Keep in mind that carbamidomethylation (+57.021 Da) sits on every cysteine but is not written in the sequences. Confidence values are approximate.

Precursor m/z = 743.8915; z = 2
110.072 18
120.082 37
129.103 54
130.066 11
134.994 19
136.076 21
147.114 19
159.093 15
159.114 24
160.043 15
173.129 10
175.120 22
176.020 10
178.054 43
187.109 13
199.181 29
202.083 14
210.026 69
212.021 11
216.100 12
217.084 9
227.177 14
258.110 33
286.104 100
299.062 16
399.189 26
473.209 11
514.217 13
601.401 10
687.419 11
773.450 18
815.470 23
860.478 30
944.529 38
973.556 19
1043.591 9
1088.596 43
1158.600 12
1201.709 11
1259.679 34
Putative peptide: [+42.0106]-GDAIDLSGDGGVLKK, probability 99%
PTMs: acetylation on the N-terminus
Molecular formula: C63H107N17O24
Error: +0.6 ppm
Bonds covered: 7 of 14
Precursor neutral mass: 1485.768 Da
Stretches of unproven order: G1-A3, G8-D9, G10-K14
Assignments:
129.103,y1-H2O
147.114,y1
258.110,a3
286.104,b3
399.189,b4
514.217,b5
601.401,y6
773.450,y8
860.478,y9
973.556,y10
1088.596,y11

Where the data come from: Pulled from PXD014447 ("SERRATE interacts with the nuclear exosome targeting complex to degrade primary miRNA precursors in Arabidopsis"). The sample is from Arabidopsis thaliana. The proteins were cleaved with trypsin. Spectra from Q Exactive.